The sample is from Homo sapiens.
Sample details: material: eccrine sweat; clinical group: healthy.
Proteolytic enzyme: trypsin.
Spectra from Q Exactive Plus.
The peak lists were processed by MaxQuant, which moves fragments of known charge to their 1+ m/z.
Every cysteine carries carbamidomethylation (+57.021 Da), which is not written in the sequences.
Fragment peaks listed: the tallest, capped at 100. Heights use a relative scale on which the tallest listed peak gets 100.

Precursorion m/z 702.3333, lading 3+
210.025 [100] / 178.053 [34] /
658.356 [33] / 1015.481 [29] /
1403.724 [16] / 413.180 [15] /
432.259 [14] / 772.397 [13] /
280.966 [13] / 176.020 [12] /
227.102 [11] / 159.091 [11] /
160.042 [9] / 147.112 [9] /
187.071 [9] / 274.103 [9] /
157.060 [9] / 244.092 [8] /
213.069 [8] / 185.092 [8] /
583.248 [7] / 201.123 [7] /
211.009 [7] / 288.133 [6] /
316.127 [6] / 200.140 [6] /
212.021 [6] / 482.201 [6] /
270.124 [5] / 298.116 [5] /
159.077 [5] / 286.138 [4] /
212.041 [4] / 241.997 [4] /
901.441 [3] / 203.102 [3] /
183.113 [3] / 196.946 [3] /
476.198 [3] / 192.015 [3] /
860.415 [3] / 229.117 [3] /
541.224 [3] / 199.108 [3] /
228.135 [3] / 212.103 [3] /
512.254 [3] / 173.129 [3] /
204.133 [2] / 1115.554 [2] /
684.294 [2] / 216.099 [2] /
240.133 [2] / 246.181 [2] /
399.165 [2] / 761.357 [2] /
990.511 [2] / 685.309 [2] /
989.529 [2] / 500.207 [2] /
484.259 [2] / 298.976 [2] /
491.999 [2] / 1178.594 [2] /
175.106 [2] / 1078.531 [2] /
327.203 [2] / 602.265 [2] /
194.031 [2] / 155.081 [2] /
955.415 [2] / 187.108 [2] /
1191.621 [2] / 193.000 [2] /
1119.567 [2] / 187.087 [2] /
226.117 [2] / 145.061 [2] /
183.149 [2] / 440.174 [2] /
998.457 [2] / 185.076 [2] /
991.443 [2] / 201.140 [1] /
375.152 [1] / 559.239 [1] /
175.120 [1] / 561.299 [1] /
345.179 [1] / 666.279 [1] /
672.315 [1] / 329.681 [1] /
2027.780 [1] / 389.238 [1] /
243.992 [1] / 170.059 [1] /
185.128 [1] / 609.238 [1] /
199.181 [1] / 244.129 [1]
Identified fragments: {"y(1)": 147.112, "y(2)": 246.181, "y(3)": 432.259, "y(4)": 561.299, "y(5)": 658.356, "y(5)²⁺": 329.681, "y(6)": 772.397, "y(7)": 901.441, "y(8)": 1015.481, "b(2)": 316.127, "b(9)": 991.443, "y(8)-NH3": 998.457, "b(2)-H2O": 298.116, "b(3)-H2O": 399.165, "b(4)-H2O": 500.207, "a(2)": 288.133, "internal TGD": 274.103, "internal TTGD": 375.152, "internal PEW": 413.180, "W immonium": 159.091}
Peptide candidates:
1) EWTTTTGDVVNENPEWVK: 99%
Precursor mass error: +1.5 ppm
Share of listed intensity explained: 29%
Cleavages seen: 10 of 17
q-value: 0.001
Source protein: Soluble calcium-activated nucleotidase 1 (CANT1, Q8WVQ1)
Species: Homo sapiens
Measured neutral mass: 2103.978 Da